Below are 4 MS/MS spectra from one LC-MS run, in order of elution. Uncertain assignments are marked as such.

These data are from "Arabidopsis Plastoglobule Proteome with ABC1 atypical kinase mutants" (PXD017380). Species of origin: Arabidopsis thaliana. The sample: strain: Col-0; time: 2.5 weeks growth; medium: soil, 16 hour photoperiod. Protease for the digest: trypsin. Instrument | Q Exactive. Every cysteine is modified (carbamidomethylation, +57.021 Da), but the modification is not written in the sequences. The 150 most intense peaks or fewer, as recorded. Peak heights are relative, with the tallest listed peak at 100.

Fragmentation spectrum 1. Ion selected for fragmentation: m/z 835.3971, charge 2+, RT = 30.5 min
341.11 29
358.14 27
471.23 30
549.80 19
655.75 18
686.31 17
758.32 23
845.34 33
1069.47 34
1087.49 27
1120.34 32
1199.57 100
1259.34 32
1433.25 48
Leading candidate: unidentified

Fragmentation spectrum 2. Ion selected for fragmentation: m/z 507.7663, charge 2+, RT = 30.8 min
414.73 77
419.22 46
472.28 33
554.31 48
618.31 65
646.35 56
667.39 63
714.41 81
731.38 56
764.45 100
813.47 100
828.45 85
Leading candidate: WPLAQPM[Oxidation]R (99%)
Peaks accounted for:
y3 419.22
y5 618.31
y6 731.38
y7 828.45
y7(2+) 414.73
y5-CH4SO 554.31
y7-CH4SO 764.45

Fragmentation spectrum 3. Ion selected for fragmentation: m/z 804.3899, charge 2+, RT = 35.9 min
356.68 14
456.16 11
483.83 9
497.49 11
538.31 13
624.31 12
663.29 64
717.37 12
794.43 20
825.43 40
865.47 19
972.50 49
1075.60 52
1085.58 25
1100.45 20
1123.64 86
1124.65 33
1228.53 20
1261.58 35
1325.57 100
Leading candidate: none found

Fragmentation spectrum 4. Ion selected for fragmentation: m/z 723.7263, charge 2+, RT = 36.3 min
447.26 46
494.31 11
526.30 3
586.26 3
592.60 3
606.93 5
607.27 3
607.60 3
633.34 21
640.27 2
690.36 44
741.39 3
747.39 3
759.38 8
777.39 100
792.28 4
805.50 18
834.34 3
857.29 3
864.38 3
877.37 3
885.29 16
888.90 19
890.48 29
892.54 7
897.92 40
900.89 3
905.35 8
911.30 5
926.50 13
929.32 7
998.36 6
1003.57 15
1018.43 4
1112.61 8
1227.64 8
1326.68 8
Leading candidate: no confident match